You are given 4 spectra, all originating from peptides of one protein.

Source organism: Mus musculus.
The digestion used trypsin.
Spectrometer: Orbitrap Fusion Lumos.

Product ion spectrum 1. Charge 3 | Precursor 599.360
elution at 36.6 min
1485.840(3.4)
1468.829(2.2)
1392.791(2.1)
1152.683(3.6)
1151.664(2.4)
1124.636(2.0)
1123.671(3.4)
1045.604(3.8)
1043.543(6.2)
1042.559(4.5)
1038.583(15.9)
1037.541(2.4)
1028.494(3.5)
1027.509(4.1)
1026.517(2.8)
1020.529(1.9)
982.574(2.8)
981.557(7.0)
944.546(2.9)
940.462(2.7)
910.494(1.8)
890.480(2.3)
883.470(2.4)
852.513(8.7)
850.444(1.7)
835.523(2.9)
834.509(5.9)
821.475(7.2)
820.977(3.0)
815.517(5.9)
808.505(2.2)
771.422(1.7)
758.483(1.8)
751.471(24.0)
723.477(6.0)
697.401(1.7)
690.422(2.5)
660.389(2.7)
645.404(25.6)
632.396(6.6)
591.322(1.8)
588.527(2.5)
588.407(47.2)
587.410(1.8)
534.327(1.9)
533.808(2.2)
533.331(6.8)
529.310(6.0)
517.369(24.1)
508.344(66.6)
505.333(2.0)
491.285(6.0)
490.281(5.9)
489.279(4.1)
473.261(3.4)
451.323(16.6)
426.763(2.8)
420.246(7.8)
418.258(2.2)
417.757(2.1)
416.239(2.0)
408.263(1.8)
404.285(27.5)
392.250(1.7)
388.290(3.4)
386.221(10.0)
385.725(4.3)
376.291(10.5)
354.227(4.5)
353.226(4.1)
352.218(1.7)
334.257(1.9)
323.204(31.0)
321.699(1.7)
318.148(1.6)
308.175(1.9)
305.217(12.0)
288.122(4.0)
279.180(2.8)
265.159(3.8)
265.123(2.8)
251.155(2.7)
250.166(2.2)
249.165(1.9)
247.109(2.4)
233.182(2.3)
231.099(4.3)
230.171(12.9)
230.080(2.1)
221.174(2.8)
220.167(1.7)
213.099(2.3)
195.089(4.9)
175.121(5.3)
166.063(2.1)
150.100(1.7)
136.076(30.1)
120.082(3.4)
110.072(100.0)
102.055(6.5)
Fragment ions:
451.323	y1
508.344	y2
645.404	y3
323.204	y3^2+
758.483	y4
815.517	y5
408.263	y5^2+
944.546	y6
1045.604	y7
1392.791	y10
404.285	b1
517.369	b2
588.407	b3
751.471	b4
852.513	b5
981.557	b6
1038.583	b7
1151.664	b8
834.509	b5-18
376.291	a1
723.477	a4
1123.671	a8
195.089	int HG
231.099	int TE
288.122	int TEG
308.175	int GLH
102.055	imm(E)
110.072	imm(H)
136.076	imm(Y)
305.217	tag ion
Match: (+304.21)-VLAYTEGLHGK(+304.21)
Estimated confidence: very high
Could also be: -

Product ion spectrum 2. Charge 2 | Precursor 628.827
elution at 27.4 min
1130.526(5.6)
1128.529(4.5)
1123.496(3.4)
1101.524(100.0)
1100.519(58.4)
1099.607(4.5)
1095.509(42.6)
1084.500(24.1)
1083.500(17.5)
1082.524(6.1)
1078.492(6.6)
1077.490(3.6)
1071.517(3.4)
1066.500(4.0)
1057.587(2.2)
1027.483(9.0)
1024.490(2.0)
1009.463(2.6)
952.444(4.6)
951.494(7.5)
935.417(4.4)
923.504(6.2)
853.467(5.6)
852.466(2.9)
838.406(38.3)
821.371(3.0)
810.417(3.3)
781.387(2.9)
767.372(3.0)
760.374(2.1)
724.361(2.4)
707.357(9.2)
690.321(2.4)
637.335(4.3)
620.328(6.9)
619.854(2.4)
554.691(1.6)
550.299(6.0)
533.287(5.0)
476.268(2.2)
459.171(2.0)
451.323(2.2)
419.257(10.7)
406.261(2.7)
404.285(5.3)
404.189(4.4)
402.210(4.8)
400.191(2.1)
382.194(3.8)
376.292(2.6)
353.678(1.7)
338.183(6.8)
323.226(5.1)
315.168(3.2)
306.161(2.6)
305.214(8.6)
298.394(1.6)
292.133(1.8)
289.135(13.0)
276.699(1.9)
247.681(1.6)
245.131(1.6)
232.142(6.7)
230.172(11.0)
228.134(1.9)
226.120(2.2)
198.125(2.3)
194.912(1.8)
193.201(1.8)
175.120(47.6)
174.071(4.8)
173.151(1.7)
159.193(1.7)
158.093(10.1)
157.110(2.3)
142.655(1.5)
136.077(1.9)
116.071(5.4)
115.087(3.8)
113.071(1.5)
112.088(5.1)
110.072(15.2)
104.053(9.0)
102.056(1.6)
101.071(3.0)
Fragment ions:
175.120	y1
306.161	y2
476.268	y4
533.287	y5
620.328	y6
707.357	y7
419.257	b1
550.299	b2
637.335	b3
724.361	b4
781.387	b5
838.406	b6
951.494	b7
1082.524	b8
157.110	y1-18
158.093	y1-17
289.135	y2-17
402.210	y3-17
690.321	y7-17
821.371	b6-17
810.417	a6
923.504	a7
228.134	int GGL
315.168	int SGGL
104.053	imm(M)
112.088	imm(R-17)
305.214	tag ion
Match: (+304.21)-NMSSGGLMR
Estimated confidence: very high
Could also be: -

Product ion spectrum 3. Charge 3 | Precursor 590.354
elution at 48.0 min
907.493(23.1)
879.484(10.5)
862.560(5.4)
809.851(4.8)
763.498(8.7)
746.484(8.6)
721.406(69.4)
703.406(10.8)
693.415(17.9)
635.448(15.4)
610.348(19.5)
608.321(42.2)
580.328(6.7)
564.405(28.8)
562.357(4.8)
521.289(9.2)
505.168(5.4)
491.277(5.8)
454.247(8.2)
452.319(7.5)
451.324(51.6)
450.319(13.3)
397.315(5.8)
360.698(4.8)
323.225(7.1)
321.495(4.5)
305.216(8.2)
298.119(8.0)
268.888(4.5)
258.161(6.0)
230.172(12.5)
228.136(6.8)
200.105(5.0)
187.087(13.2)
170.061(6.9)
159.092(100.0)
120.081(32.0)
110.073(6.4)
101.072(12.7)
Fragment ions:
451.324	y1
564.405	y2
635.448	y3
763.498	y4
862.560	y5
521.289	b2
608.321	b3
721.406	b4
907.493	b5
746.484	y4-17
703.406	b4-18
580.328	a3
693.415	a4
879.484	a5
200.105	int QA
228.136	int VQ
101.072	imm(Q)
159.092	imm(W)
305.216	tag ion
Match: (+304.21)-SESIWVQALK(+304.21)
Estimated confidence: very high
Could also be: -

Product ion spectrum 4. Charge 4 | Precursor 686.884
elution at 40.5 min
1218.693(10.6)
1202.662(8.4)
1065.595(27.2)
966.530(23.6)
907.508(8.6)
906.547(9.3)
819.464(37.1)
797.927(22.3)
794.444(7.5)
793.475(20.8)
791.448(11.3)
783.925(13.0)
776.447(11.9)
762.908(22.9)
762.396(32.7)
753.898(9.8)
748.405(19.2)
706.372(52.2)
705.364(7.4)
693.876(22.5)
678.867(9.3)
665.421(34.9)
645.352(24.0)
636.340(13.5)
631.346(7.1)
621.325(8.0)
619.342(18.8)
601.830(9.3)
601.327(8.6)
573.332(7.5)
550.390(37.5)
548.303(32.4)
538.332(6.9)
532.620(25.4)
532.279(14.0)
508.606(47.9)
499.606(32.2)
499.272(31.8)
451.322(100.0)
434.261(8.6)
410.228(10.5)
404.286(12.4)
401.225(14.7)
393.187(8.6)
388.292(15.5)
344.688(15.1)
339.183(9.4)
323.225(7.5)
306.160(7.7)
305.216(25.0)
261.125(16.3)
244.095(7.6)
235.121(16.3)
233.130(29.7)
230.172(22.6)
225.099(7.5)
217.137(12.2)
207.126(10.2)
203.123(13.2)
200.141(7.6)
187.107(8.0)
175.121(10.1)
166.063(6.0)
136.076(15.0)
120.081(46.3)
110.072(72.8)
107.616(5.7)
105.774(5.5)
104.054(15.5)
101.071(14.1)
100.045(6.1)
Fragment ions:
451.322	y1
550.390	y2
665.421	y3
793.475	y4
434.261	b1
548.303	b2
619.342	b3
706.372	b4
819.464	b5
966.530	b6
1065.595	b7
1202.662	b8
601.830	b8^2+
645.352	b9^2+
693.876	b10^2+
762.396	b11^2+
508.606	b11^3+
797.927	b12^2+
532.279	b12^3+
776.447	y4-17
601.327	b3-18
636.340	b9-18^2+
753.898	b11-17^2+
207.126	int PH-28
225.099	int HS
235.121	int PH
244.095	int QD
306.160	int PHA
101.071	imm(Q)
104.054	imm(M)
110.072	imm(H)
120.081	imm(F)
305.216	tag ion
Match: (+304.21)-ENASIFVHSPHALMLQDVK(+304.21)
Estimated confidence: very high
Could also be: -

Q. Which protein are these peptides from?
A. Neurobeachin (Nbea, Q9EPN1).